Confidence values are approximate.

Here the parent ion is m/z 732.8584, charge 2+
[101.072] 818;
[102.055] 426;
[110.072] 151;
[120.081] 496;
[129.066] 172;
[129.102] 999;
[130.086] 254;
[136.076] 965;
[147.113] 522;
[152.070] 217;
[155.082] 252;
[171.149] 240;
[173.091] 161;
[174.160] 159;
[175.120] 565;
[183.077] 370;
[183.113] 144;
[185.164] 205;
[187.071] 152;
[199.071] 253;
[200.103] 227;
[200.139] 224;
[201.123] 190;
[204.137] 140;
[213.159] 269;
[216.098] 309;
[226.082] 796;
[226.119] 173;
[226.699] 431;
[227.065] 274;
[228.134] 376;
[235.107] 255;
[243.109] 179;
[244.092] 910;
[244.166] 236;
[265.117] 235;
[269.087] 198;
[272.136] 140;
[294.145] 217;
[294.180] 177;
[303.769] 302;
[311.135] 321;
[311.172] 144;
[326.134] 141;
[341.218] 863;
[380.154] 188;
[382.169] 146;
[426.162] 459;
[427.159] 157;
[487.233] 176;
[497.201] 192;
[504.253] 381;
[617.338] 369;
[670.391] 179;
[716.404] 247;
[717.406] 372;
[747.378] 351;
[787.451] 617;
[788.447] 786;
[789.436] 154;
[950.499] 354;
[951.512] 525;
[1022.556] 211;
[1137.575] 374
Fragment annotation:
- 175.120: y1
- 504.253: y4
- 617.338: y5
- 716.404: y6
- 787.451: y7
- 950.499: y8
- 272.136: y2-NH3
- 487.233: y4-NH3
- 183.077: b2-H2O
- 311.135: b3-H2O
- 426.162: b4-H2O
- 497.201: b5-H2O
- 102.055: a1
- 173.091: a2
- 101.072: immonium Q
- 136.076: immonium Y
Potential peptides:
- EAQDAYAVLSQNR (0.99)
Modifications: none; Theoretical neutral mass: 1463.7005 Da; Precursor mass error: +1.2 ppm; Matched intensity: 31%; Bond coverage: 6 of 12; Residues the ladder does not order: E1-A5, S10-N12

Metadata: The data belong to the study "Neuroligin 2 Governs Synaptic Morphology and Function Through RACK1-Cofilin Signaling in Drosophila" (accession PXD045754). The sample analysed here came from Drosophila melanogaster. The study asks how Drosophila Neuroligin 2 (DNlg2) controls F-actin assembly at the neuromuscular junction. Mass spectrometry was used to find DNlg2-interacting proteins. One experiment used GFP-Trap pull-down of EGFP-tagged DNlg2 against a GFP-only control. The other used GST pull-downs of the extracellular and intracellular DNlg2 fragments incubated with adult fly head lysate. Conditions of this sample: extract: affinity pull-down. The protease used was trypsin. Instrument and fragmentation method: Q Exactive, HCD.